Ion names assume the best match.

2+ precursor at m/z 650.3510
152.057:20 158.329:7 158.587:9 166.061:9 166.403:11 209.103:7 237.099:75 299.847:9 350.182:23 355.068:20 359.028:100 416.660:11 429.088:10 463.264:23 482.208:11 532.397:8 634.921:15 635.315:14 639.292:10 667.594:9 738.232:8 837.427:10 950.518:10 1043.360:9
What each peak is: y7 837.427, y8 +I 950.518, b1 +[Formyl]-H 166.061, b2 +A 237.099, b3 +L 350.182, b4 +I 463.264, a2 209.103
Plausible peptides:
#1 [Formyl]-HALIIFDDLSK, 40%
Precursor neutral mass: 1298.687 Da

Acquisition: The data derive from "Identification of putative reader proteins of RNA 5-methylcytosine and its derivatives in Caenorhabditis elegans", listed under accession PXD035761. The biological source of the sample is Caenorhabditis elegans. Experimental condition: material: whole worm lysate, RNA bait pulldown; time: gravid adult; medium: NGM plates with E. coli HB101. Digested with trypsin. Spectra from Q Exactive. Note that fragments of known charge are reported as if singly charged.